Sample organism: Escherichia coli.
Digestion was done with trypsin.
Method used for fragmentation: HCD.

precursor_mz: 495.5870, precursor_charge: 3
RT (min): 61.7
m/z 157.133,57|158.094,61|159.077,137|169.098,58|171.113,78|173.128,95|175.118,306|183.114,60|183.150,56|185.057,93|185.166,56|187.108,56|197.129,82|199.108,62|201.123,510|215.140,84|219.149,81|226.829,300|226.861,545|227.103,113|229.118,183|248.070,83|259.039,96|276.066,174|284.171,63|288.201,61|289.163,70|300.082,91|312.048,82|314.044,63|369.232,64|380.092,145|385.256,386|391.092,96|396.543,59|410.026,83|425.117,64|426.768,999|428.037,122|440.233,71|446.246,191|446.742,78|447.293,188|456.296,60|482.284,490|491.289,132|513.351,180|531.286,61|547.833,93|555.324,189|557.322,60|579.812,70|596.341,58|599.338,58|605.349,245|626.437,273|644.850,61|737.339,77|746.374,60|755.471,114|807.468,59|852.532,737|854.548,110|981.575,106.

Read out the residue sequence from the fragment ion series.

A neutral mass of 1483.739 Da follows from the precursor at m/z 495.5870 with charge 3+.

y series, reading in from the C-terminus, initial value water plus a proton (19.018):
y1 175.118: +156.100 = R
y2 288.201: +113.083 = L/I
y3 385.256: +97.055 = P
y4 513.351: +128.095 = K
y5 626.437: +113.086 = L/I
y6 755.471: +129.034 = E
y7 852.532: +97.061 = P
y8 981.575: +129.043 = E
Delta (MH+ - last y): 503.17 = a gap, not read here

b series from the N-terminal end, starting value H+ (1.007):
b2 276.066: +275.059 = possibly C(+57.02) + D
b3 391.092: +115.026 = D

From b 391.092, y 981.575 and the neutral mass: 113.09 = L/I

What the steps support is [275.059 Da]DLEPELKPLR; they leave the rest open. L = Leu or Ile.

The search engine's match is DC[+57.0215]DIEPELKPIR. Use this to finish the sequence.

275.059: DC[+57.0215], 275.058 by calculation
Its calculated mass is 1483.734 Da, and the precursor gives 1483.739.

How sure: 99%
Peak annotations:
mz,ion
175.118,y1
288.201,y2
385.256,y3
513.351,y4
626.437,y5
755.471,y6
852.532,y7
426.768,y7++
981.575,y8
491.289,y8++
547.833,y9++
605.349,y10++
276.066,b2
391.092,b3
158.094,y1-NH3
369.232,y6-H2O++
482.284,y8-H2O++
596.341,y10-H2O++
248.070,a2
199.108,int. EP-CO
201.123,int. DI-CO
227.103,int. EP
229.118,int. DI